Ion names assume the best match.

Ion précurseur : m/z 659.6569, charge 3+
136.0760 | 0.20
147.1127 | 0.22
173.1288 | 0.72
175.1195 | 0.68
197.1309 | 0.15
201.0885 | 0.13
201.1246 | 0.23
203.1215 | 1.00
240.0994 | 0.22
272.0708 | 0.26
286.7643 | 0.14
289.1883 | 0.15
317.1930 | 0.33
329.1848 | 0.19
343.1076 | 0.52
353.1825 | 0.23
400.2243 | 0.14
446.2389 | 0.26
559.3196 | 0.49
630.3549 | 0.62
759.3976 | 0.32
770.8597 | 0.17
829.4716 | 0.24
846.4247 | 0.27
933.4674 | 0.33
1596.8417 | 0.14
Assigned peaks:
175.12,y1 +R
317.19,y3 +AA
446.24,y4 +E
559.32,y5 +L
630.35,y6 +A
759.40,y7 +E
846.42,y8 +S
933.47,y9 +S
203.12,a2
173.13,int. LS-CO
201.09,int. EA
201.12,int. LS
First choice: MVSNELEQLSSEALEAAR (highly likely, 90%)
Precursor mass error: -1.6 ppm; Matched intensity: 65%; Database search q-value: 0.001; Species: Sordaria macrospora; Precursor neutral mass: 1975.949 Da; Order taken from the database: M1-L9

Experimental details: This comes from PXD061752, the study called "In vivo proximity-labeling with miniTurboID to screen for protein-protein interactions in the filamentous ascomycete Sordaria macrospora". Sample source (organism): Sordaria macrospora. Mycelium grown 3 days in BMM, biotin pulse; lysis, Strep-Tactin affinity capture of biotinylated proteins, SDS-PAGE, in-gel trypsin digestion, C18 StageTips; nanoLC C18 on Q Exactive HF, data-dependent top10 HCD; MaxQuant LFQ. Sample details: material: mycelium, biotin affinity-enriched proteins; medium: Biomalt maize medium. Proteins were digested with trypsin. Spectrometer: Q Exactive HF. Fragment m/z values are singly charged equivalents where a charge could be assigned, and as recorded otherwise.